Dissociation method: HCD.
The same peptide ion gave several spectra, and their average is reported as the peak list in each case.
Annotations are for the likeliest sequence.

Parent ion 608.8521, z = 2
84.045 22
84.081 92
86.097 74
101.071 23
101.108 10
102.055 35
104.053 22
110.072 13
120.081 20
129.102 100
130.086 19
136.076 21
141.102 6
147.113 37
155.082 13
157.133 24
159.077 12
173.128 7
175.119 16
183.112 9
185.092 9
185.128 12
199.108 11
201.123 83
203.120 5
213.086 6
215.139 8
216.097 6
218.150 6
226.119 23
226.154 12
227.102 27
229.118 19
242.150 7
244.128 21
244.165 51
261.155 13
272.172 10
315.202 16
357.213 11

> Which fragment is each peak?
129.102 (y1-H2O), 84.081 (immonium K-NH3), 86.097 (immonium L/I), 244.165 (y2), 147.113 (y1), 227.102 (b2-NH3), 226.119 (b2-H2O), 104.053 (immonium M), 244.128 (b2), 130.086 (y1-NH3), 315.202 (y3), 226.154 (y2-H2O), 357.213 (b3), 101.108 (a1)

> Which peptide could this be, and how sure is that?
  KDITVVM(ox)VAPK (0.99)

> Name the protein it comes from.
Ketol-acid reductoisomerase (NADP(+)) (ilvC, P05793), residues 145 to 155.

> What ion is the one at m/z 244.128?
m/z: 244.128 | Ion: b2 | Description: the first 2 residues (KD), charge 1+